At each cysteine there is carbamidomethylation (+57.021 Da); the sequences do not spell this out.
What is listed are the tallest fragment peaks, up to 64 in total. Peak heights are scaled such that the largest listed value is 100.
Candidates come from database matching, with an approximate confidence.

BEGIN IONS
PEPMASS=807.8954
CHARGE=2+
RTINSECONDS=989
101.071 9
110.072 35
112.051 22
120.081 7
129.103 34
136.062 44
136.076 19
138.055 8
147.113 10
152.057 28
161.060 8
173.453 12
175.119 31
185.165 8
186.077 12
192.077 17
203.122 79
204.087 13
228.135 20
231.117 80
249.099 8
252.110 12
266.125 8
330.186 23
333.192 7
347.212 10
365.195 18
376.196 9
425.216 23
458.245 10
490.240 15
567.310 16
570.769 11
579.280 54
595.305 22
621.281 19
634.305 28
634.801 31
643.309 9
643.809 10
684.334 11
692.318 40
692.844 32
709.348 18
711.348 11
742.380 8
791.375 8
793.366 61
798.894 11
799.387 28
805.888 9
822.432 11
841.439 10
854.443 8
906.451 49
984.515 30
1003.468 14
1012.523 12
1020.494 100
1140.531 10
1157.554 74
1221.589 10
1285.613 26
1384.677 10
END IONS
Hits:
1. MVVQHNLSAMNTNR, 0.65
2. MVVQHNLTAM[Oxidation]NANR, 0.25
Interpreted peaks, assuming the first: 101.07: imm. Q | 110.07: imm. H | 175.12: y1 | 203.12: a2 | 228.14: internal-VQ | 231.12: b2 | 252.11: internal-HN | 266.13: internal-QH | 330.19: b3 | 365.20: internal-VQH | 458.25: b4 | 567.31: a5 | 570.77: y10-NH3²⁺ | 579.28: y10²⁺ | 595.31: b5 | 634.31: y11-H2O²⁺ | 634.80: y11-NH3²⁺ | 643.31: y11²⁺ | 643.81: y11²⁺+i | 684.33: y12-NH3²⁺ | 692.32: b6-NH3 | 692.84: y12²⁺ | 709.35: b6 | 742.38: y13²⁺ | 793.37: y7 | 798.89: precursor-H2O²⁺ | 799.39: precursor-NH3²⁺ | 822.43: b7 | 906.45: y8 | 1003.47: y9-NH3 | 1020.49: y9 | 1140.53: y10-NH3 | 1157.55: y10 | 1285.61: y11 | 1384.68: y12

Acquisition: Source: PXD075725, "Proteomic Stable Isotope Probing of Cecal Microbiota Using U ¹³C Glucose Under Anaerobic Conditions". Conditions of this sample: organism: mouse cecal microbiota; treatment: 100% U-13C glucose labelling; medium: deoxygenated M9 medium with 0.3 g/L sodium thioglycolate; setting: anaerobic incubation. Protein digestion was performed with trypsin. Mass spectrometer: Orbitrap Fusion Lumos. Fragmentation method: HCD.